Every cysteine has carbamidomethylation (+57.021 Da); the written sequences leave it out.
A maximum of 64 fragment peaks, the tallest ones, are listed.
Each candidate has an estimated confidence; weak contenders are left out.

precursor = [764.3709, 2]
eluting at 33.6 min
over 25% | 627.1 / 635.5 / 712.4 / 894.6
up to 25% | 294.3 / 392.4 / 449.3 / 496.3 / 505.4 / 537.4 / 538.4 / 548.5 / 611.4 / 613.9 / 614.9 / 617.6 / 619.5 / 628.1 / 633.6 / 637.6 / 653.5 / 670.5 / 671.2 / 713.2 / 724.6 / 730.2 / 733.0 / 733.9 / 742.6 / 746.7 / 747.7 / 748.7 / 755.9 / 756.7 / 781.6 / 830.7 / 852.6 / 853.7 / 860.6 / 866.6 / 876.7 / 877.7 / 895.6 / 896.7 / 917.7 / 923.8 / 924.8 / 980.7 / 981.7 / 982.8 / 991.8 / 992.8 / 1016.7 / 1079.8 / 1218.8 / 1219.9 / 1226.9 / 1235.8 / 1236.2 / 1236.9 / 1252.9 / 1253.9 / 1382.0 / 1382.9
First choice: STLM(ox)VGAQLN(deam)GEYK
Conf.: 98%
PTMs: oxidation on M4 and deamidation on N10 | Elemental formula: C65H106N16O24S | Calculated mass: 1526.7287 Da | Explained intensity: 21% | Cleavages seen: 10 of 13 | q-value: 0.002 | Protein match: L-lactate dehydrogenase (ldh, P62054) | Protein positions: 253-266 | Observed mass: 1526.727 Da | Stretches of unproven order: S1-T2, G11-E12, Y13-K14
Fragment ions: 980.7 = y9; 1079.8 = y10; 981.7 = y9 13C; 611.4 = y5; 670.5 = y12^2; 852.6 = y7; 724.6 = y6; 548.5 = b5; 917.7 = b9; 496.3 = y4; 853.7 = y7 13C; 1218.8 = b12; 923.8 = y8; 1226.9 = y11; 1219.9 = b12 13C; 449.3 = b4; 924.8 = y8 13C

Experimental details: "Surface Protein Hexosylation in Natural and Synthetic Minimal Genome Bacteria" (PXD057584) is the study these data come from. Species in the dataset: Mycoplasmoides genitalium G37 and Mycoplasma mycoides subsp. capri str. GM12. Digestion enzyme: trypsin. MS/MS acquired on LTQ Orbitrap Velos Pro. Fragment tolerance: 0.5 m/z.